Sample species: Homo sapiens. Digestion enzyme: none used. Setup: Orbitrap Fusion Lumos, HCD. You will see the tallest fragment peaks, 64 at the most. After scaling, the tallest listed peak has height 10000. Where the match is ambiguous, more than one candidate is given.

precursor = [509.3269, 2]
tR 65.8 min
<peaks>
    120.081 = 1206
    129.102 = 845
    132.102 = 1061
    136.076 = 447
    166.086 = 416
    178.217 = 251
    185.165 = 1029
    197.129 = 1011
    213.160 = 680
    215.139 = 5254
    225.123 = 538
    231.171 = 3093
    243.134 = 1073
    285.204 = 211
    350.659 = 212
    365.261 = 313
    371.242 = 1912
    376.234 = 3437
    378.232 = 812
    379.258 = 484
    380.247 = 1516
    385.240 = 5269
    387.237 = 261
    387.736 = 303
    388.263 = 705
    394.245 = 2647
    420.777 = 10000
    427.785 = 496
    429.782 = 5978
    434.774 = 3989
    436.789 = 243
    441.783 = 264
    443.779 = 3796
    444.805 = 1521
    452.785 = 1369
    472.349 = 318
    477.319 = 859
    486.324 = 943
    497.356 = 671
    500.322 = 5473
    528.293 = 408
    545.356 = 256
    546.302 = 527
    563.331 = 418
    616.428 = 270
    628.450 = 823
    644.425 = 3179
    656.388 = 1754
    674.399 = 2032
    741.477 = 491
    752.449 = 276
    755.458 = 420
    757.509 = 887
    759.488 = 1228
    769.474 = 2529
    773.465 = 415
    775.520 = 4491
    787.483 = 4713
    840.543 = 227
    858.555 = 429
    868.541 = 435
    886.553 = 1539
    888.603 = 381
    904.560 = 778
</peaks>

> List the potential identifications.
ELFRKLVL
Probability: 0.99

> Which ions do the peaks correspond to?
- 120.081: imm. F
- 132.102: y1
- 213.160: y2-H2O
- 215.139: a2
- 225.123: b2-H2O
- 231.171: y2
- 243.134: b2
- 285.204: internal RK
- 385.240: b6-H2O 2+
- 388.263: y6 2+
- 394.245: b6 2+
- 434.774: b7-H2O 2+
- 443.779: b7 2+
- 444.805: y7 2+
- 472.349: y4
- 497.356: internal RKLV
- 500.322: precursor-H2O 2+
- 528.293: b4-H2O
- 545.356: internal LFRK
- 546.302: b4
- 628.450: y5
- 656.388: b5-H2O
- 674.399: b5
- 759.488: a6
- 769.474: b6-H2O
- 775.520: y6
- 787.483: b6
- 858.555: a7
- 868.541: b7-H2O
- 886.553: b7
- 888.603: y7

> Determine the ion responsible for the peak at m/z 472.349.
m/z 472.349 is y4: the last 4 residues (KLVL), charge 1+.

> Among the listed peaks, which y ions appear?
y1, y2, y4, y5, y6 and y7.